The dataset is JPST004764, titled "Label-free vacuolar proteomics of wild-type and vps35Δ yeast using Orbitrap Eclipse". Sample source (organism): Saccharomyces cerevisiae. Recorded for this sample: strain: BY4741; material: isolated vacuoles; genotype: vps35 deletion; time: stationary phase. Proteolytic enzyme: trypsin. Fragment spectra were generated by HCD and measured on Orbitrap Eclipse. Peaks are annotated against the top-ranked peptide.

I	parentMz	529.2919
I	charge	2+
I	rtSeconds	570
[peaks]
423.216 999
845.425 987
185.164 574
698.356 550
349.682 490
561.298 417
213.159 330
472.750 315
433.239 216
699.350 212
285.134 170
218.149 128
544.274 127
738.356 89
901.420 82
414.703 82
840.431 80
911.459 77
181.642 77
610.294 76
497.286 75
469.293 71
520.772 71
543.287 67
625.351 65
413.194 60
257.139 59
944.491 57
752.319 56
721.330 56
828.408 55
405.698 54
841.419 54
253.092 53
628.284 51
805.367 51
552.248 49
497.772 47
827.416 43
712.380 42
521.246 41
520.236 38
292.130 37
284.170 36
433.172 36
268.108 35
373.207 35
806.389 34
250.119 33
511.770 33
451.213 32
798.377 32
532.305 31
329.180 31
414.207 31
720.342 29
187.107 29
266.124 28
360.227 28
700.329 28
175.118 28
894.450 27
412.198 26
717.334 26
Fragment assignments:
| m/z | ion |
|---|---|
| 218.149 | y2 |
| 433.239 | y4 |
| 561.298 | y5 |
| 698.356 | y6 |
| 349.682 | y6++ |
| 845.425 | y7 |
| 423.216 | y7++ |
| 944.491 | y8 |
| 472.750 | y8++ |
| 213.159 | b2 |
| 360.227 | b3 |
| 497.286 | b4 |
| 625.351 | b5 |
| 712.380 | b6 |
| 840.431 | b7 |
| 329.180 | y3-NH3 |
| 543.287 | y5-H2O |
| 544.274 | y5-NH3 |
| 827.416 | y7-H2O |
| 414.207 | y7-H2O++ |
| 414.703 | y7-NH3++ |
| 894.450 | b8-NH3 |
| 185.164 | a2 |
| 469.293 | a4 |
| 257.139 | int(FH-CO) |
| 266.124 | int(HQ) |
| 285.134 | int(FH) |
| 413.194 | int(FHQ) |
Suggested sequence: LVFHQSQAK (confidence 99%)
Error: -2.2 ppm
Cleavages seen: 7 of 8
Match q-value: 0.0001
Protein: Low affinity vacuolar monovalent cation/H(+) antiporter (VNX1, P42839)
Position in protein: 331-339
Organism: Saccharomyces cerevisiae
Neutral mass: 1056.569 Da
Residues whose order the peaks leave open: A8-K9